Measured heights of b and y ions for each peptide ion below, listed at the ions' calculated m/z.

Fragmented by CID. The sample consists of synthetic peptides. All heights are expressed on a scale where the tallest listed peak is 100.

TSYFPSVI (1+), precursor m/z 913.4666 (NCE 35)
415.255 70 y(4)
499.219 5 b(4)
562.324 17 y(5)
596.271 2 b(5)
683.304 4 b(6)
725.387 12 y(6)
782.372 100 b(7)

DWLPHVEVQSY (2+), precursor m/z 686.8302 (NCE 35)
269.113 37 y(2)
302.114 34 b(2)
397.172 16 y(3)
415.198 18 b(3)
479.735 3 y(8)++
488.748 2 b(8)++
496.240 9 y(4)
536.277 5 y(9)++
552.777 15 b(9)++
596.293 100 b(10)++
625.283 6 y(5)
629.317 3 y(10)++
649.309 3 b(5)
724.351 2 y(6)
748.378 12 b(6)
861.410 2 y(7)
877.420 24 b(7)
958.463 68 y(8)
976.489 60 b(8)
1071.547 31 y(9)
1104.547 95 b(9)
1191.579 14 b(10)

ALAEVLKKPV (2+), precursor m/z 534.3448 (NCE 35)
185.128 14 b(2)
215.139 63 y(2)
256.166 10 b(3)
342.244 9 y(6)++
343.234 38 y(3)
385.208 15 b(4)
406.766 17 y(7)++
427.279 3 b(8)++
442.284 100 y(8)++
471.329 25 y(4)
475.805 71 b(9)++
484.277 31 b(5)
498.826 18 y(9)++
584.413 41 y(5)
597.361 27 b(6)
683.481 26 y(6)
725.456 10 b(7)
812.524 13 y(7)
853.551 72 b(8)
883.561 20 y(8)
950.603 2 b(9)

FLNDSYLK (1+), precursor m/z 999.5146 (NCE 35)
375.203 10 b(3)
423.260 25 y(3)
490.230 40 b(4)
510.292 100 y(4)
577.262 10 b(5)
625.319 27 y(5)
739.362 63 y(6)
740.325 48 b(6)
852.446 14 y(7)
853.409 39 b(7)

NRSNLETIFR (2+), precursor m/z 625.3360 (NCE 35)
175.119 2 y(1)
271.151 13 b(2)
322.187 14 y(2)
358.183 4 b(3)
408.204 3 b(7)++
435.271 10 y(3)
464.746 3 b(8)++
472.226 8 b(4)
490.264 1 y(8)++
536.319 100 y(4)
538.280 2 b(9)++
568.315 19 y(9)++
585.310 18 b(5)
665.362 33 y(5)
714.353 77 b(6)
778.446 22 y(6)
815.401 29 b(7)
892.489 26 y(7)
928.485 53 b(8)
979.521 83 y(8)
1075.553 46 b(9)